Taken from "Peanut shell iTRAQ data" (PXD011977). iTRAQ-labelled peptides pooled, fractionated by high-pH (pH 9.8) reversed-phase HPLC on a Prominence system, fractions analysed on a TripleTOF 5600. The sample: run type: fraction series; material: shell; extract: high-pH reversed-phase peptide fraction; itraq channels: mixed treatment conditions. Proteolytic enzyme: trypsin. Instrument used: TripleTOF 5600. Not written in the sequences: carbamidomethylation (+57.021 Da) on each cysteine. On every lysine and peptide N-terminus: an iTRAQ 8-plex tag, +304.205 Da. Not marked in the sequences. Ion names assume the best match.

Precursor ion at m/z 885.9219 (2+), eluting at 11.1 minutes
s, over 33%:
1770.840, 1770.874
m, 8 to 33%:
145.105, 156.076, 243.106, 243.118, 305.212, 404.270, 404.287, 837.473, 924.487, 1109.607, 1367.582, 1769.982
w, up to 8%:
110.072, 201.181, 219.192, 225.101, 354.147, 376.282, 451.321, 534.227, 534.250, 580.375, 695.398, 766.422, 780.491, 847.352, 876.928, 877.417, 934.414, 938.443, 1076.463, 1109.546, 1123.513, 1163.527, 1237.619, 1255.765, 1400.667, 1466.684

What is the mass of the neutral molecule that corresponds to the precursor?
The neutral mass is 1769.829 Da, from (m/z − 1.00728) × 2.

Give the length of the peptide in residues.
Residue count: 14.

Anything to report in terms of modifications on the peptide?
No reportable modification.

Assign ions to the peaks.
156.076 y(1); 243.106 y(2); 534.227 y(4); 847.352 y(7); 934.414 y(8); 1076.463 y(10); 1163.527 y(11); 1367.582 y(13); 404.287 b(1); 695.398 b(4); 766.422 b(5); 837.473 b(6); 924.487 b(7); 1109.607 b(9); 1237.619 b(10); 1400.667 b(11); 225.101 y(2)-H2O; 354.147 y(3)-NH3; 376.282 a(1); 580.375 a(3); 876.928 precursor-H2O^2+; 877.417 precursor-NH3^2+; 1770.840 precursor; 110.072 imm H; 305.212 cleaved tag

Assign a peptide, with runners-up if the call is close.
VGFSAASGQQYQSH
How sure: very high, 99%